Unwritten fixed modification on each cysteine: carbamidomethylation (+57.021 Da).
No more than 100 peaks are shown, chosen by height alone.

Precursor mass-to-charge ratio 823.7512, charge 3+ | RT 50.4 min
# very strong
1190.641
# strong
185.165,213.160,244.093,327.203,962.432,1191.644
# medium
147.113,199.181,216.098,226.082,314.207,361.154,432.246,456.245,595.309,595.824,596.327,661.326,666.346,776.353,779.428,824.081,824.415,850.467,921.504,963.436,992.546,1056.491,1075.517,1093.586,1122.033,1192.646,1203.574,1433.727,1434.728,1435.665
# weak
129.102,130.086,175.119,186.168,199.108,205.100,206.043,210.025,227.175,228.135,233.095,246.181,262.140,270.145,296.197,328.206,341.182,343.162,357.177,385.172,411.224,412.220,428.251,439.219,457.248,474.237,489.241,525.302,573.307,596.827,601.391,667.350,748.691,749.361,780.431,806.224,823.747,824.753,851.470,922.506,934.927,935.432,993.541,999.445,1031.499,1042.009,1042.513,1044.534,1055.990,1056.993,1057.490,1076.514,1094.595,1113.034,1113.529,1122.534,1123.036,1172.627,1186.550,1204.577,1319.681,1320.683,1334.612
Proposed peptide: LLCEVMREPSCHLQDLELVK (confidence 0.90)
Chemical formula: C105H177N29O33S3
Precursor error: +3.7 ppm
Share of listed intensity explained: 16%
Cleavages seen: 7 of 19
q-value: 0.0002
From protein: NACHT, LRR and PYD domains-containing protein 5 (NLRP5, P59047)
Protein's organism: Homo sapiens
Residues the ladder does not order: E4-E8, P9-D15, L16-E17
Fragment matches: 199.181 -> a2+, 1056.491 -> b17++ 13C, 147.113 -> y1+, 824.081 -> parent+++ 13C, 824.415 -> parent+++ 13C2, 1122.033 -> y18++, 823.747 -> parent+++, 1055.990 -> b17++, 129.102 -> y1-H2O+, 1123.036 -> y18++ 13C2, 130.086 -> y1-NH3+, 934.927 -> b15++, 1056.993 -> b17++ 13C2, 935.432 -> b15++ 13C, 1113.034 -> y18-H2O++, 1122.534 -> y18++ 13C, 1031.499 -> b8+, 824.753 -> parent+++ 13C3, 1113.529 -> y18-H2O++ 13C, 227.175 -> b2+, 246.181 -> y2+, 1057.490 -> b17++ 13C3, 601.391 -> y5+, 1042.513 -> y17++ 13C, 1042.009 -> y17++

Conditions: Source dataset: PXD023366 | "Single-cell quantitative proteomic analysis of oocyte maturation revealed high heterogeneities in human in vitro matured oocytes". Organism: Homo sapiens. Sample details: material: oocyte (single cell); time: metaphase II; treatment: in vivo maturation. The protease used was trypsin. Run on Q Exactive HF, fragmented with HCD.